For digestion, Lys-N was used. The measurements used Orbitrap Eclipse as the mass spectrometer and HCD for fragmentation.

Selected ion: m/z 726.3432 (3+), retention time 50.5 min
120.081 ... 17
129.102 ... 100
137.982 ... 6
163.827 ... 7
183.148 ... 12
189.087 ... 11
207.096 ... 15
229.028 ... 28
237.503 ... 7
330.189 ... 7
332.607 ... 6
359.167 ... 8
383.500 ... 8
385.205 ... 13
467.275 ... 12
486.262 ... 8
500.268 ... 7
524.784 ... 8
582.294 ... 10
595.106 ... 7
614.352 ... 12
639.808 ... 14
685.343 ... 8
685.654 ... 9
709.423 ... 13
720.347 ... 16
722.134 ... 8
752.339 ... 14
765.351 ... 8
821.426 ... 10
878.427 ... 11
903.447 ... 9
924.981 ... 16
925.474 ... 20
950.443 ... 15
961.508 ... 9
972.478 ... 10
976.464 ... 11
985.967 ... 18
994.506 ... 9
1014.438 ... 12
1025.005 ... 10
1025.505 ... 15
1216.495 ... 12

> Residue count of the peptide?
It contains 20 residues.

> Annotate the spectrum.
207.10 (y2 +TS) | 752.34 (y8) | 1014.44 (y10 +DF) | 1216.50 (y12 +SD) | 486.26 (b4) | 614.35 (b5 +K) | 524.78 (b9^2) | 582.29 (b10^2 +D) | 639.81 (b11^2 +D) | 878.43 (b15^2) | 950.44 (b17^2 +GS) | 985.97 (b18^2 +A) | 189.09 (y2-H2O) | 709.42 (b6-H2O) | 720.35 (parent-H2O^3) | 500.27 (int(EEKI)) | 120.08 (F immonium)

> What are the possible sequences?
KVEEKISFSDDFSKN(deam)GSATS
Probability correct: 95%

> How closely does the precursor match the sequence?
The calculated m/z comes out at 726.3463, for an error of -4.3 ppm.